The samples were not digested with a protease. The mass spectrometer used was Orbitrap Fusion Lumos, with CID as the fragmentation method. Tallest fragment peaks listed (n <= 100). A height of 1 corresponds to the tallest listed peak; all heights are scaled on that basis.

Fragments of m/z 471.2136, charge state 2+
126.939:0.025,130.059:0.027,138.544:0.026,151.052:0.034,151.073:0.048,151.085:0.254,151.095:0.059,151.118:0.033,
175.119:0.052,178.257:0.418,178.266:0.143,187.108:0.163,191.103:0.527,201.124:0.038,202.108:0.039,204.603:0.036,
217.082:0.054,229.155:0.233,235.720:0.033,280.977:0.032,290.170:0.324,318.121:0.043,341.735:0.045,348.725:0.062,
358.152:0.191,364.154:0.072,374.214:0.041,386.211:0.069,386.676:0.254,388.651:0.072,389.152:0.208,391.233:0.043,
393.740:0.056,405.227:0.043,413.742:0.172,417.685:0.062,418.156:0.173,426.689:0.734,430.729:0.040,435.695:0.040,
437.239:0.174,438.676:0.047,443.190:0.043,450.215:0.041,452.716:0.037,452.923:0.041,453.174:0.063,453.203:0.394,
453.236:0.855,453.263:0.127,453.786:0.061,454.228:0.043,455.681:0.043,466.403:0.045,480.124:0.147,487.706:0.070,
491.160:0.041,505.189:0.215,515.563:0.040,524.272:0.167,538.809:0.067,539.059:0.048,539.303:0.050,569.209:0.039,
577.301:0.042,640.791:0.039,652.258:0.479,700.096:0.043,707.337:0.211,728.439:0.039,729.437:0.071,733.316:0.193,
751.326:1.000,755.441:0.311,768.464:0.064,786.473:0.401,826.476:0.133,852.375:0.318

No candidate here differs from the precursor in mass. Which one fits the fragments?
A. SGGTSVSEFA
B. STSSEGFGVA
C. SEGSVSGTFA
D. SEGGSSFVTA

Answer: D

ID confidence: confident
Assigned peaks:
191.103 → y(2)
217.082 → b(2)
290.170 → y(3)
418.156 → b(5)
437.239 → y(4)
505.189 → b(6)
524.272 → y(5)
652.258 → b(7)
707.337 → y(8)-H2O
733.316 → b(8)-H2O
751.326 → b(8)
852.375 → b(9)